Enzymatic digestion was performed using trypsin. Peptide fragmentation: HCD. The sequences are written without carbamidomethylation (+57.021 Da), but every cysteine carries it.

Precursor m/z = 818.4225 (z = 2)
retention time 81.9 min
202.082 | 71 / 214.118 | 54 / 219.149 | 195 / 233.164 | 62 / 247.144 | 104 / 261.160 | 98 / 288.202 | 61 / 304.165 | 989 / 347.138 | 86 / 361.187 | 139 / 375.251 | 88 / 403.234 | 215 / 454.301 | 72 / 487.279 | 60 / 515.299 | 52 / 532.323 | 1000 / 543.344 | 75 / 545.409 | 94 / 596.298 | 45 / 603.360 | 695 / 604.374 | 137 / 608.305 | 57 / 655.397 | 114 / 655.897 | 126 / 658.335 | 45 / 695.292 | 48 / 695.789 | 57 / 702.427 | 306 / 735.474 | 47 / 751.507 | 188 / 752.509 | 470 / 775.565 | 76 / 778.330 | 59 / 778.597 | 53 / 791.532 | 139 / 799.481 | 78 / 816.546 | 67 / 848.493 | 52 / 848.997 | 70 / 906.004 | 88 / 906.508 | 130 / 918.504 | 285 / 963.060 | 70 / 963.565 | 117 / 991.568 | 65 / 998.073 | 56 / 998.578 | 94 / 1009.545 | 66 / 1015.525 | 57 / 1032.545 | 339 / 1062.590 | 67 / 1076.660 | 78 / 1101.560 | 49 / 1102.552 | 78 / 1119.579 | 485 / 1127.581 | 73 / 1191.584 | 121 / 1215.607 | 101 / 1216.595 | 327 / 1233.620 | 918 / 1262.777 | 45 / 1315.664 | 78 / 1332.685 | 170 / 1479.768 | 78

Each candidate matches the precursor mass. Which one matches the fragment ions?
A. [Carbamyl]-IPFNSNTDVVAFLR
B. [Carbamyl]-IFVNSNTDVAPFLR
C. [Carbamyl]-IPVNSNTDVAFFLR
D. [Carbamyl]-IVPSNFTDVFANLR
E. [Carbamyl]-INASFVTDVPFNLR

Option B, [Carbamyl]-IFVNSNTDVAPFLR.

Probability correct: 0.99
Labelled peaks: 288.202 y2 | 532.323 y4 | 603.360 y5 | 702.427 y6 | 918.504 y8 | 1032.545 y9 | 1119.579 y10 | 1233.620 y11 | 1332.685 y12 | 1479.768 y13 | 304.165 b2 | 403.234 b3 | 515.299 y4-NH3 | 1015.525 y9-NH3 | 1101.560 y10-H2O | 1102.552 y10-NH3 | 1215.607 y11-H2O | 1216.595 y11-NH3 | 608.305 y11-H2O 2+ | 1315.664 y12-NH3 | 658.335 y12-NH3 2+ | 202.082 int(NS) | 214.118 int(VN) | 219.149 int(FV-CO) | 233.164 int(FL-CO) | 247.144 int(FV) | 261.160 int(FL) | 361.187 int(FVN)